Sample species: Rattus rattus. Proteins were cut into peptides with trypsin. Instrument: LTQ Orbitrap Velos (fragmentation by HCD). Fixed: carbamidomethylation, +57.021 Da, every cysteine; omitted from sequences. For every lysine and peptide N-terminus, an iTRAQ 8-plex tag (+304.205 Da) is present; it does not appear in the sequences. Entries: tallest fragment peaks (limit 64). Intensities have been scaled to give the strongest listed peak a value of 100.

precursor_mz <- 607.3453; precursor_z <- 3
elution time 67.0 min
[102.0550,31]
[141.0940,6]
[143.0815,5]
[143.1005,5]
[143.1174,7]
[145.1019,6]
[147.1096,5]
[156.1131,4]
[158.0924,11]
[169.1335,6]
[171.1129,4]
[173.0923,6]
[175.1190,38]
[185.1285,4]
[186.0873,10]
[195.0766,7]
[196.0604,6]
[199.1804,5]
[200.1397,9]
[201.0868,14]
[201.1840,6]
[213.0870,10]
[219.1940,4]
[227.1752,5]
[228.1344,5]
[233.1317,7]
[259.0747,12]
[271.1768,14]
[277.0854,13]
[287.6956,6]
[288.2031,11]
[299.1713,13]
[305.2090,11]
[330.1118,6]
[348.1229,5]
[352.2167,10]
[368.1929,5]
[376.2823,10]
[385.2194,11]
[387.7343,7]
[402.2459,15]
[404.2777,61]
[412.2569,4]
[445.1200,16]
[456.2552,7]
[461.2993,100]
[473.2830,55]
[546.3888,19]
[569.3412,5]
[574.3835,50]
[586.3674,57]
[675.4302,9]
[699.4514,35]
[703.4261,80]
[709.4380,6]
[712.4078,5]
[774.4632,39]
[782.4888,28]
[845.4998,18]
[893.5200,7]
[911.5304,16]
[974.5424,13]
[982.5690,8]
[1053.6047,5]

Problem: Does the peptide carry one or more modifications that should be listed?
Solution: Yes. Present: oxidation on M8.

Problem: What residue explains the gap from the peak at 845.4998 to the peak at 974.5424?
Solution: The spacing comes out at 129.0426. That corresponds to glutamate (E), residue mass 129.0426.

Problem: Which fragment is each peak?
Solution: 175.1190 [y1+ +R]; 288.2031 [y2+ +L]; 402.2459 [y3+ +N]; 473.2830 [y4+ +A]; 586.3674 [y5+ +L]; 699.4514 [y6+ +L]; 404.2777 [b1+ +V]; 461.2993 [b2+ +G]; 574.3835 [b3+ +I]; 703.4261 [b4+ +E]; 774.4632 [b5+ +A]; 845.4998 [b6+ +A]; 974.5424 [b7+ +E]; 158.0924 [y1-NH3+]; 271.1768 [y2-NH3+]; 385.2194 [y3-NH3+]; 456.2552 [y4-NH3+]; 569.3412 [y5-NH3+]; 782.4888 [y7-CH4SO+]; 911.5304 [y8-CH4SO+]; 982.5690 [y9-CH4SO+]; 1053.6047 [y10-CH4SO+]; 376.2823 [a1+]; 546.3888 [a3+]; 675.4302 [a4+]; 143.0815 [int(AA)]; 143.1174 [int(GI-CO)]; 171.1129 [int(GI)]; 173.0923 [int(EA-CO)]; 185.1285 [int(LA)]; 186.0873 [int(AN)]; 199.1804 [int(LL-CO)]; 200.1397 [int(NL-CO)]; 201.0868 [int(EA)]; 227.1752 [int(LL)]; 228.1344 [int(NL)]; 259.0747 [int(EM[+15.9949]-H2O)]; 277.0854 [int(EM[+15.9949])]; 299.1713 [int(LAN)]; 330.1118 [int(AEM[+15.9949]-H2O)]; 348.1229 [int(AEM[+15.9949])]; 412.2569 [int(LLAN)]; 102.0550 [E immonium]; 305.2090 [cleaved tag]

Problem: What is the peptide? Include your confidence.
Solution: VGIEAAEM[+15.9949]LLANLR (0.99)